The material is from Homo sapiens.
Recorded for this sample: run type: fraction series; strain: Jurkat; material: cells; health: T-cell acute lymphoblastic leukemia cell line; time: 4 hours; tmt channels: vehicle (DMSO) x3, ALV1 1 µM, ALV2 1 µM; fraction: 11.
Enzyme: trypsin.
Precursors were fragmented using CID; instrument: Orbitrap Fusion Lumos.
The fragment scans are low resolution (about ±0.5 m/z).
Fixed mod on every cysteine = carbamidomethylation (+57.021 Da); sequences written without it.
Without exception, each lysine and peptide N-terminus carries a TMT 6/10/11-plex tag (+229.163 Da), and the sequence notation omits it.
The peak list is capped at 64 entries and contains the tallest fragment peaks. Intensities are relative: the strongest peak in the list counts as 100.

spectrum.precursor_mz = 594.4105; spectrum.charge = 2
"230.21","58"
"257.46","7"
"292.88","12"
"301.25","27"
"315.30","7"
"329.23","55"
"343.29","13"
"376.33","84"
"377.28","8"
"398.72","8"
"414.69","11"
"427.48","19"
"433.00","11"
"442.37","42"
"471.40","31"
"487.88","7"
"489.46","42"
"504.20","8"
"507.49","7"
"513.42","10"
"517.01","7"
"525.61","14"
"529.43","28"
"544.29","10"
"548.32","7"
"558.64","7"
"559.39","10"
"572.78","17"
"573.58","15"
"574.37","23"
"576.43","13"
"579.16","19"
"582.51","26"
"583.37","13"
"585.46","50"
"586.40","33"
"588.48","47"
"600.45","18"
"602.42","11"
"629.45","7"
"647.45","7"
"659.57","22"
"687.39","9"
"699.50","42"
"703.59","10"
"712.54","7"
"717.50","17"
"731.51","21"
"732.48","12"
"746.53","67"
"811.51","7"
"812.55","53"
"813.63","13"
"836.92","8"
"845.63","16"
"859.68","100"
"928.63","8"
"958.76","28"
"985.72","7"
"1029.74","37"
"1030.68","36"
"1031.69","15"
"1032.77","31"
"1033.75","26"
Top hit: VLSAVLK
Match probability: 55%
Competing matches: VISAVIK, 40%
These differ only by I and L, which have the same mass.
Neutral mass: 1186.806 Da
Fragment matches for the leading candidate: y6 859.68 | y1 376.33 | y5 746.53 | b1 329.23 | b6 812.55 | parent-H2O²⁺ 585.46 | y3 588.48 | y2 489.46 | b5 699.50 | b2 442.37 | y2-H2O 471.40 | b3 529.43 | a1 301.25 | b4-H2O 582.51 | y4 659.57 | b4 600.45 | b6+i 813.63 | y1+i 377.28